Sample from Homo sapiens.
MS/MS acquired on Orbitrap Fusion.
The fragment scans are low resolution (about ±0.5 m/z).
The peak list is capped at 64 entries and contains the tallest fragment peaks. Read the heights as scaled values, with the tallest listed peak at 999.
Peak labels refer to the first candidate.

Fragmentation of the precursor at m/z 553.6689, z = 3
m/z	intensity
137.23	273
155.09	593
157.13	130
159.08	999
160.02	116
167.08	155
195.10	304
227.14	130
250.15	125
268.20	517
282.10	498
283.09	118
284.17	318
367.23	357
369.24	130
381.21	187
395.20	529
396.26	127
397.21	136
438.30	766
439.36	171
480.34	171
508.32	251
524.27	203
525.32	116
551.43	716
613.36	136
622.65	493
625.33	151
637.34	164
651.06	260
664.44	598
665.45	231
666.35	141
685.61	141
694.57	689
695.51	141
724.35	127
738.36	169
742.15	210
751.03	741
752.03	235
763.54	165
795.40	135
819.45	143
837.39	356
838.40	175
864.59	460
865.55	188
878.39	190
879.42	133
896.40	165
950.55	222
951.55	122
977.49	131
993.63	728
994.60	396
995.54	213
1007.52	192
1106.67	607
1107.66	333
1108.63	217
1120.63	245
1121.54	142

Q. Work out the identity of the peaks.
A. y1+ 155.09, b2+ 159.08, y2-H2O+ 250.15, y2+ 268.20, y3+ 381.21, y4+ 438.30, y4+ isotope 439.36, y5+ 551.43, y11++ 622.65, y12++ 651.06, y6+ 664.44, y6+ isotope 665.45, y13++ 694.57, y14++ 751.03, y7+ 763.54, b8+ 795.40, y8+ 864.59, y8+ isotope 865.55, b9-H2O+ 878.39, b9-H2O+ isotope 879.42, b9+ 896.40, b10-H2O+ 977.49, y9+ 993.63, y9+ isotope 994.60, y10+ 1106.67, y10+ isotope 1107.66

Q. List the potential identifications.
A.
1. SALSGHLETVILGLLK[+8.0142] (confidence 0.99)

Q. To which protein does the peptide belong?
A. Annexin A2 (ANXA2, P07355), residues 89 to 104; it is shared, with other genes numbering 1.

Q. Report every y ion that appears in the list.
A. y1, y2, y3, y4, y5, y6, y7, y8, y9, y10, y11, y12, y13 and y14.